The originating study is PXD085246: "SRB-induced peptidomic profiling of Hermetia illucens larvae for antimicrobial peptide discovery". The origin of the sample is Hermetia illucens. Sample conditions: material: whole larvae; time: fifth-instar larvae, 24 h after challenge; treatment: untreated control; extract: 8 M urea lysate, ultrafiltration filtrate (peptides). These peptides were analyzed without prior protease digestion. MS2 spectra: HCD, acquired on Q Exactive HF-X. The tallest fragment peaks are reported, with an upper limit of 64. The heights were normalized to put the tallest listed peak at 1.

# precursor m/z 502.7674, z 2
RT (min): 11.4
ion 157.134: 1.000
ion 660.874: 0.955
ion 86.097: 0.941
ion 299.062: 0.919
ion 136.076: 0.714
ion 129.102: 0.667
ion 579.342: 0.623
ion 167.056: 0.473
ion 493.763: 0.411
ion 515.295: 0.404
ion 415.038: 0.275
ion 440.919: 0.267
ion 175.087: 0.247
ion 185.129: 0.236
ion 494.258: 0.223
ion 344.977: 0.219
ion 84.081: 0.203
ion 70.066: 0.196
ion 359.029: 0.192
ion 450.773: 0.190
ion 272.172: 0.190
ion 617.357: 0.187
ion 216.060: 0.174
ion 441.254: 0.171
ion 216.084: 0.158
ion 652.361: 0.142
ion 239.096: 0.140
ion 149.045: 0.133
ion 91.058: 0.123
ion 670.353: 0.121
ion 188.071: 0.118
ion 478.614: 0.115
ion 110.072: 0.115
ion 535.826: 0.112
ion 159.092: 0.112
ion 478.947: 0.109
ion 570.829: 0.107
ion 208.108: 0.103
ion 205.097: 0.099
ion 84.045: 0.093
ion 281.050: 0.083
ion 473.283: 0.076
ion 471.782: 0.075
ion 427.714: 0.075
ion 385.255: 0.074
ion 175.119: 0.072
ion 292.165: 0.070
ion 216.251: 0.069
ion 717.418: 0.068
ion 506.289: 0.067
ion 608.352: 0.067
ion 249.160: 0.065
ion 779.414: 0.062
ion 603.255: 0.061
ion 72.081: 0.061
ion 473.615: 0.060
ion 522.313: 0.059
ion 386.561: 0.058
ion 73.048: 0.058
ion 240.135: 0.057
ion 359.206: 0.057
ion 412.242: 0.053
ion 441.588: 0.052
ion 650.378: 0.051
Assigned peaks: 175.119 (y1 +R); 272.172 (y2 +P); 385.255 (y3 +L); 522.313 (y4 +H); 650.378 (y6 +GA); 779.414 (y7 +E); 208.108 (b2-H2O); 603.255 (b6-NH3); 493.763 (precursor-H2O^2); 494.258 (precursor-NH3^2); 70.066 (imm P); 84.045 (imm E-H2O); 86.097 (imm L/I); 110.072 (imm H)
Call: QPEGAHLPR, secure
PTMs: none
Molecular formula: C43H69N15O13
Monoisotopic mass: 1003.5199 Da
Backbone bonds with an ion: 6 of 8
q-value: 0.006
Precursor neutral mass: 1003.520 Da
Order not fixed by the main ion series: Q1-P2, G4-A5